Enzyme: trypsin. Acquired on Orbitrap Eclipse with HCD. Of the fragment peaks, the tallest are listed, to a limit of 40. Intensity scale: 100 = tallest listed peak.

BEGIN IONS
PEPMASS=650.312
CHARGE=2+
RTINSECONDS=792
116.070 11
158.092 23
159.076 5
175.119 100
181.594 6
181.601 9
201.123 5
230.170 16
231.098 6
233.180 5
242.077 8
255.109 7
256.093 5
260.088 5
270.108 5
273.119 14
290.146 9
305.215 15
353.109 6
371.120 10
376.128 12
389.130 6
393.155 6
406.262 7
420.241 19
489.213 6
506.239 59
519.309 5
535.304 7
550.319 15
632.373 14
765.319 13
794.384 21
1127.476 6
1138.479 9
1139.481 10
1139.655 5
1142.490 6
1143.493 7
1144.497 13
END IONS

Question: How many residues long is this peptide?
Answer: 9 residues long.

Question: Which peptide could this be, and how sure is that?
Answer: [TMTpro]-TEGSDLCDR
Probability: 99%

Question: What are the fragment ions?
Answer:
- 175.119: y1
- 290.146: y2
- 393.155: y3
- 506.239: y4
- 765.319: y7
- 406.262: b1
- 535.304: b2
- 794.384: b5
- 158.092: y1-NH3
- 273.119: y2-NH3
- 376.128: y3-NH3
- 489.213: y4-NH3
- 242.077: GSD-H2O internal
- 260.088: GSD internal
- 389.130: EGSD internal
- 305.215: whole tag

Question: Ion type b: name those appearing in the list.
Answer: b1, b2 and b5.

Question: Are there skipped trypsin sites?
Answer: No, none.

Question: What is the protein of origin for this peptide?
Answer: Dolichyl-diphosphooligosaccharide--protein glycosyltransferase subunit 1 (Rpn1, Q91YQ5), residues 540 to 548.